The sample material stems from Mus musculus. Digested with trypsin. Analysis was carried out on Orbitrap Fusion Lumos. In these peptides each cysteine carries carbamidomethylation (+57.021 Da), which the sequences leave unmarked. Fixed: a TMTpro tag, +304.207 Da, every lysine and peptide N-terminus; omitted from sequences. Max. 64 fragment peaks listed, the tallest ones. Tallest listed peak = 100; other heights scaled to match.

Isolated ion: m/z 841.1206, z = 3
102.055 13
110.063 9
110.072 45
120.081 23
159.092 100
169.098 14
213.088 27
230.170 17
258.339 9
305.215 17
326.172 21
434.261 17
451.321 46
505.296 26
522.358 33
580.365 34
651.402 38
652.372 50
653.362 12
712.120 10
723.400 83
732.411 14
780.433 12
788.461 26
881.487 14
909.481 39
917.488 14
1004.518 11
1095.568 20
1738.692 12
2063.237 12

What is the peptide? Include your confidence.
EAFAWWPDLLAEHAEK (confidence 99%)

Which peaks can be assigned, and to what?
E immonium: 102.055
H immonium: 110.072
F immonium: 120.081
W immonium: 159.092
int. PD: 213.088
whole tag: 305.215
int. PDL: 326.172
b1+: 434.261
y1+: 451.321
b2+: 505.296
y2+: 580.365
y3+: 651.402
b4+: 723.400
y4+: 788.461
a5+: 881.487
b5+: 909.481
b6+: 1095.568

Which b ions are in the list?
b1, b2, b4, b5 and b6.